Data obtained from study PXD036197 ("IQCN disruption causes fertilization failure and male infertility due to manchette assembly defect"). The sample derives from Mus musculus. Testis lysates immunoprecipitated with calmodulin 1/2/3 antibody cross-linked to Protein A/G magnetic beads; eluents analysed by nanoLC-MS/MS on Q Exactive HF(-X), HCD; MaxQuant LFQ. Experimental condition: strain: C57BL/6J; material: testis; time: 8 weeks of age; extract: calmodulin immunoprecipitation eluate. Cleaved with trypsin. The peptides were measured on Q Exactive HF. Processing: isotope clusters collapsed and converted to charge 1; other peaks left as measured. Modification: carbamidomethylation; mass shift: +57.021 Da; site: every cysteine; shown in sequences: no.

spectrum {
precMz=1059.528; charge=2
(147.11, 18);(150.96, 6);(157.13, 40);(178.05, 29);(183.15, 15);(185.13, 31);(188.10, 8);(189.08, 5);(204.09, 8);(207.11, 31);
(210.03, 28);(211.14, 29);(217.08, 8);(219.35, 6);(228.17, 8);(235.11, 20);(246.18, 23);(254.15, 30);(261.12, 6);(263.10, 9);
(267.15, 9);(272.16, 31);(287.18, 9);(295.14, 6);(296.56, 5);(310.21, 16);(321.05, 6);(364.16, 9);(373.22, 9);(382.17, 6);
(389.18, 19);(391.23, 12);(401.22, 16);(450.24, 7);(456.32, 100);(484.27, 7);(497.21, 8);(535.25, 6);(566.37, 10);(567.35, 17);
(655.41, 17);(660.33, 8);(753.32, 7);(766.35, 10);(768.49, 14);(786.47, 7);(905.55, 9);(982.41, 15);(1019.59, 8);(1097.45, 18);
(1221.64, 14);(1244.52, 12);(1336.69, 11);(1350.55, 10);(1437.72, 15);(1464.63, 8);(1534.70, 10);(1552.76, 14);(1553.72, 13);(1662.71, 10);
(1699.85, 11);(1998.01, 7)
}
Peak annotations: 147.11 (y1 +K) | 246.18 (y2 +V) | 456.32 (y4 +PL) | 655.41 (y6 +AQ) | 768.49 (y7 +L) | 905.55 (y8 +H) | 1019.59 (y9 +N) | 1221.64 (y11 +SD) | 1336.69 (y12 +D) | 1437.72 (y13 +T) | 1552.76 (y14 +D) | 1699.85 (y15 +F) | 185.13 (b2 +AI) | 272.16 (b3 +S) | 1350.55 (b12) | 1534.70 (b14 +LA) | 1662.71 (b15 +Q) | 228.17 (y2-18) | 567.35 (y5-17) | 660.33 (y12-17^2) | 254.15 (b3-18) | 401.22 (b4-18) | 157.13 (a2) | 183.15 (int(PL-28)) | 189.08 (int(DT-28)) | 207.11 (int(SF-28)) | 211.14 (int(PL)) | 217.08 (int(DT)) | 235.11 (int(SF)) | 263.10 (int(FD)) | 267.15 (int(FF-28)) | 295.14 (int(FF)) | 310.21 (int(PLV)) | 382.17 (int(SFF))
First choice: AISFFDTDSDNHLAQPLVK
Confidence in the match: near certain, 99%
Other possibilities: -
Molecular formula: C95H144N24O31
Calculated monoisotopic mass: 2117.0429 Da
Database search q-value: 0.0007
Source protein: ATP-dependent RNA helicase DDX4 (Ddx4, Q61496)